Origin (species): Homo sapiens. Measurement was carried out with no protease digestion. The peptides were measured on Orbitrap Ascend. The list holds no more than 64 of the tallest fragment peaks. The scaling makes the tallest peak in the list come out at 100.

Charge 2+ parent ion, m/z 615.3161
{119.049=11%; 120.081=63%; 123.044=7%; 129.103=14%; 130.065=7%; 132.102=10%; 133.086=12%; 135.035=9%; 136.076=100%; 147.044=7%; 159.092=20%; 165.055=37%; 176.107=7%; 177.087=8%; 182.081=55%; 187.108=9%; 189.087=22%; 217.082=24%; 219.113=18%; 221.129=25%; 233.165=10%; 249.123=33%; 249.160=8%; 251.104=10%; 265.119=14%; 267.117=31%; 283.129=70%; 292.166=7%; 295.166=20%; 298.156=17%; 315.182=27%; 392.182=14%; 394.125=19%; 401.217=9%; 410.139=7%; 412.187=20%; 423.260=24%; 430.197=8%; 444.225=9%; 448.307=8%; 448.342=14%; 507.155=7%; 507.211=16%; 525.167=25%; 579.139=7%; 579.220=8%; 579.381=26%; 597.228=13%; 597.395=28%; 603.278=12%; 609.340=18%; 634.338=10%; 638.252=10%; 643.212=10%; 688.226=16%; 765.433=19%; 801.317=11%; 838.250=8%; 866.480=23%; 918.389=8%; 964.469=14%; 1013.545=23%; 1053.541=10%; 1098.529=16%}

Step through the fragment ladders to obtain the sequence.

For precursor m/z 615.3161 and charge 2+: neutral mass 1228.618 Da.

The y ions, taken from the C-terminus, build up from water plus a proton (19.018):
y1 132.102: +113.084 = L/I
y2 295.166: +163.064 = Y
y3 423.260: +128.094 = K
y4 609.340: +186.080 = W
y? 765.433: +156.093 = maybe R, or G + V; order not shown
y? 866.480: +101.047 = T
y? 1013.545: +147.065 = F
Step from the last y ion to MH+: 216.08 = maybe C + L/I, or D + T, or E + S; order not shown

With a proton (1.007) as the starting point, the b ladder from the N-terminus reads:
b2 217.082: +216.075 = maybe C + L/I, or D + T, or E + S; order not shown
b? 1098.529: +881.447 = unidentified residues
What remains between the final b ion and the whole peptide (MH+, less water)? 113.09 = L/I

That gives <gap 216.075>FT<gap 156.093>WKYL; these steps do not settle the rest. Leu and Ile weigh the same, so both are written L.

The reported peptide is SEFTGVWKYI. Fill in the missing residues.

SE weighs 216.075, for the gap of 216.075.
GV weighs 156.090, for the gap of 156.093.
Whole peptide: calculated 1228.613 Da, measured 1228.618.

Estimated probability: 99%
Peaks accounted for: 120.081 immonium F, 132.102 y1, 136.076 immonium Y, 159.092 immonium W, 189.087 a2, 217.082 b2, 295.166 y2, 423.260 y3, 444.225 int. TGVW, 603.278 b6-H2O, 609.340 y4, 765.433 y6, 866.480 y7, 1013.545 y8, 1098.529 b9